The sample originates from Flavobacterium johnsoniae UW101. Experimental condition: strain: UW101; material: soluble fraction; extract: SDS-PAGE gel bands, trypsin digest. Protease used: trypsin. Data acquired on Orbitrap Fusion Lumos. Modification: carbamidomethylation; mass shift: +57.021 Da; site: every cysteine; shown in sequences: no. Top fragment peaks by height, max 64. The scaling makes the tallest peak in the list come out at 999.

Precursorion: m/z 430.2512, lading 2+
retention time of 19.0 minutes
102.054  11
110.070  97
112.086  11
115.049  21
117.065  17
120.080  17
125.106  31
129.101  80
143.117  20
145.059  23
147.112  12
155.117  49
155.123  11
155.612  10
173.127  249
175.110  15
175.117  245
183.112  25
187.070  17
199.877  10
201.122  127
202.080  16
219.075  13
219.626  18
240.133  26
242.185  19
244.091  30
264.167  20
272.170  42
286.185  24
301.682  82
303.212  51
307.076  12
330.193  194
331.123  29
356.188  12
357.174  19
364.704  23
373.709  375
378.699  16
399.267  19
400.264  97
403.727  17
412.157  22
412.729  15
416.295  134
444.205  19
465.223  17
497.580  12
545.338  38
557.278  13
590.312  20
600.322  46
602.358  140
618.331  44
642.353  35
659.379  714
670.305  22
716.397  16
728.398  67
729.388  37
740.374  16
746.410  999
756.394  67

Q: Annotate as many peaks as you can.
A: 102.05 imm E; 112.09 imm R-NH3; 115.05 internal GG; 117.07 internal SG-CO; 145.06 internal SG; 173.13 a2; 175.12 y1; 183.11 b2-H2O; 187.07 internal GE; 201.12 b2; 202.08 internal SGG; 240.13 b3-H2O; 242.19 internal LK; 244.09 internal GGE; 264.17 y4-H2O 2+; 286.19 y2-NH3; 301.68 y5 2+; 303.21 y2; 330.19 y6 2+; 331.12 internal SGGE; 357.17 internal GGEL; 364.70 y7-H2O 2+; 373.71 y7 2+; 399.27 y3-NH3; 416.30 y3; 444.21 b5; 545.34 y4; 602.36 y5; 642.35 y6-NH3; 659.38 y6; 728.40 y7-H2O; 729.39 y7-NH3; 746.41 y7

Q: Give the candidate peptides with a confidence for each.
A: LSGGELKR
Match probability: 99%

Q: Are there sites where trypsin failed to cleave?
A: 1 missed, following K7.